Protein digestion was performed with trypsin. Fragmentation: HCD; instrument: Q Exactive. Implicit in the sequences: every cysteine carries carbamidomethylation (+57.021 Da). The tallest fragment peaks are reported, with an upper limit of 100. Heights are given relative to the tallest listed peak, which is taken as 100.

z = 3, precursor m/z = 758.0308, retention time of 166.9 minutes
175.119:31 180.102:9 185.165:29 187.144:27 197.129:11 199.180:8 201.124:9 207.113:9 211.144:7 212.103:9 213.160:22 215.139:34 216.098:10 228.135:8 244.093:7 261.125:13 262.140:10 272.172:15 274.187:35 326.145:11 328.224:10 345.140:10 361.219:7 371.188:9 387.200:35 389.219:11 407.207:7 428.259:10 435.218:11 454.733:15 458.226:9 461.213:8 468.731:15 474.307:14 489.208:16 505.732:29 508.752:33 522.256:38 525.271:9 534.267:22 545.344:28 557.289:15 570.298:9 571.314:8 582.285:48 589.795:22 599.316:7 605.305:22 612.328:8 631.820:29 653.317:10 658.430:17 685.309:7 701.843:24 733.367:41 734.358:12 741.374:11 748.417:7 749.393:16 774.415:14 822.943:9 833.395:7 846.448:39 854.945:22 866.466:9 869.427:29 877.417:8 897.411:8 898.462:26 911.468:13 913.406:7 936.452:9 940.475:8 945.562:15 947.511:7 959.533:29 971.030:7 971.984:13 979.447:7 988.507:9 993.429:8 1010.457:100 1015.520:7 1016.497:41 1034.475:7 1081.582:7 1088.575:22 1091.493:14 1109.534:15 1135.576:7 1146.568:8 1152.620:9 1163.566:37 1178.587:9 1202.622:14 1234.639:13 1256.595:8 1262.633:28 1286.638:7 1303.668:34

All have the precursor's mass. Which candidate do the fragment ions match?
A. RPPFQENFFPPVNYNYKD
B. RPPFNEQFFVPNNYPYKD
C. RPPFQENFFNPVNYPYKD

Best fit: B
b and y ions with a match: 9 for A, 18 for B and 11 for C.

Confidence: 99%
Annotated peaks: y8 1010.457, b9++ 582.285, b8 1016.497, y4 522.256, b9 1163.566, b8++ 508.752, y8++ 505.732, b7 869.427, b10++ 631.820, b10 1262.633, PNNY internal 489.208, y9 1109.534, a10 1234.639, PYK internal 389.219, PNN internal 326.145, b7++ 435.218, b6 741.374, y2 262.140, a8 988.507, b6++ 371.188, y10 1256.595, b5 612.328, y8-NH3 993.429, a9 1135.576, y7 913.406
Further peaks fit a co-eluting peptide: IVTNELIQAFPDR (2+), giving y1 175.119, b2 213.160, y3 387.200, y4 534.267, y5 605.305, y6 733.367, y7 846.448, y8 959.533, y9 1088.575, y10 1202.622, y11 1303.668